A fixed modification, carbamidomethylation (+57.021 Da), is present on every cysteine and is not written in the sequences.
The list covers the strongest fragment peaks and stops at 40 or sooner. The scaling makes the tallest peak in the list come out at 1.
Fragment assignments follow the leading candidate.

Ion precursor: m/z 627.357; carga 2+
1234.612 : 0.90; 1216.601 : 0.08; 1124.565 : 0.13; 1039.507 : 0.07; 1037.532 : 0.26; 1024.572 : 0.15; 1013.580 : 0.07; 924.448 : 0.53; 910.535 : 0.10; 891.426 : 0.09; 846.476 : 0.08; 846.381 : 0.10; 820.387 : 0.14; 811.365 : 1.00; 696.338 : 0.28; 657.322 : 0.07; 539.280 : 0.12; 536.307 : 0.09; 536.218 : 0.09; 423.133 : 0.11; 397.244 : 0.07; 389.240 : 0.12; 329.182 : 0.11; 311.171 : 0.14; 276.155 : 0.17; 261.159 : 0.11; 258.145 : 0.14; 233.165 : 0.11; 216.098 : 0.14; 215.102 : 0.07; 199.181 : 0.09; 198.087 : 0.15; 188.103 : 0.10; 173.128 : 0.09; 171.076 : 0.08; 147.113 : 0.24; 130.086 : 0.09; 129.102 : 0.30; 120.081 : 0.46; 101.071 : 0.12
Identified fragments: 147.113: y1, 1024.572: y8, 129.102: y1-H2O, 130.086: y1-NH3, 120.081: Imm-F
First choice: TKEDILLFFK - 0.60

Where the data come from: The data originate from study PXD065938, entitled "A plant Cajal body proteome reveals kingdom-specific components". The sample analysed here came from Nicotiana benthamiana. Sample details: material: leaf nuclear fractions and isolated Cajal bodies; extract: fluorescence-activated sorted nuclei and particles, crosslink reversed; method: label-free, Orbitrap Exploris 480, top20 HCD; pooled peak list. The proteins underwent trypsin digestion. The software merged each recognised isotope cluster into one peak at charge 1.